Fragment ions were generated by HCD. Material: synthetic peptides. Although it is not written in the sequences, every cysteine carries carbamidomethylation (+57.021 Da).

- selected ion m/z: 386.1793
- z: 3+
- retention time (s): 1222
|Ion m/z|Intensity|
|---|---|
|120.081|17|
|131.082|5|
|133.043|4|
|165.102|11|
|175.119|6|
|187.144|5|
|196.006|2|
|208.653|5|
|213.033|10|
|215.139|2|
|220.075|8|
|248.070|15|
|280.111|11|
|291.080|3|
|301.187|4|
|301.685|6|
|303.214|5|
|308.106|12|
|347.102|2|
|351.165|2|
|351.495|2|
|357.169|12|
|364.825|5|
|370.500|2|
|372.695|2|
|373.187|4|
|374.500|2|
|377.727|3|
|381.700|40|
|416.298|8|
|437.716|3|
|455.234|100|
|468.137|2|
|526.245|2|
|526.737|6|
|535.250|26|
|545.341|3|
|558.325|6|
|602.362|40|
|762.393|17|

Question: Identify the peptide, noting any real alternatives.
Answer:
1) SCFCGELKR (0.99)

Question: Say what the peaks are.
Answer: 120.08 [immonium F] | 133.04 [immonium C(cam)] | 175.12 [y1] | 208.65 [y3(2+)] | 220.08 [a2] | 248.07 [b2] | 280.11 [int. CF-CO] | 301.69 [y5(2+)] | 303.21 [y2] | 308.11 [int. CF] | 347.10 [int. CGE] | 357.17 [y8(3+)] | 372.70 [y6-H2O(2+)] | 373.19 [y6-NH3(2+)] | 381.70 [y6(2+)] | 416.30 [y3] | 455.23 [y7(2+)] | 468.14 [int. CFC] | 526.25 [y8-H2O(2+)] | 526.74 [y8-NH3(2+)] | 535.25 [y8(2+)] | 545.34 [y4] | 602.36 [y5] | 762.39 [y6]